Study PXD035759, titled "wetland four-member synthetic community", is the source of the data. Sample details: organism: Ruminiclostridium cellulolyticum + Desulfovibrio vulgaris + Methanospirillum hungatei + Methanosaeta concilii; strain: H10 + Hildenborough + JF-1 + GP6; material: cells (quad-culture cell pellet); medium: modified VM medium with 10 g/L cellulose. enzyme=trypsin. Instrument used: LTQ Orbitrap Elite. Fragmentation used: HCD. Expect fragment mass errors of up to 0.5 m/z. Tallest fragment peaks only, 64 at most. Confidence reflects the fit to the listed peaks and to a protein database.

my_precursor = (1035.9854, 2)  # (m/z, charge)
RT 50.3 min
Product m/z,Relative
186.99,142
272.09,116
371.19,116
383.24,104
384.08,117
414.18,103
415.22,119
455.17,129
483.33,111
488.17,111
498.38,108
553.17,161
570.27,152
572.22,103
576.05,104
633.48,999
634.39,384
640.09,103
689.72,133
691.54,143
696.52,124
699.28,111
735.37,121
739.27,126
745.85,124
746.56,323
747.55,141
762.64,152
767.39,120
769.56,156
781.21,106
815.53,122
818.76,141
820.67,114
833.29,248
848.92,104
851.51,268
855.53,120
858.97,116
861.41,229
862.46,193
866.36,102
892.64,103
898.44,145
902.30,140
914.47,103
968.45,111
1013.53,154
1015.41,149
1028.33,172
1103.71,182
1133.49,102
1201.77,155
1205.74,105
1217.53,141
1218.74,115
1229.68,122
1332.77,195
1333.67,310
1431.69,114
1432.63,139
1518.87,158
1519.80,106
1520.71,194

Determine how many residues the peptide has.
19 amino acid residues.

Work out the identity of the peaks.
[(553.17, "b6"), (633.48, "y5"), (634.39, "y5 isotope"), (739.27, "b8"), (746.56, "y6"), (747.55, "y6 isotope"), (968.45, "b10"), (1103.71, "y9"), (1332.77, "y11"), (1431.69, "y12"), (1518.87, "y13"), (1519.80, "y13 isotope")]

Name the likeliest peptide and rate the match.
SSSGSM[Oxidation]SVDNELDIPTFLR
Confidence: confident, 99%

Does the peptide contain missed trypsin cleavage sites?
Missed cleavages: none.

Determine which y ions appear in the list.
y5, y6, y9, y11, y12 and y13.

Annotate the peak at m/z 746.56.
The ion at m/z 746.56 is y6, corresponding to the last 6 residues (IPTFLR), charge 1+.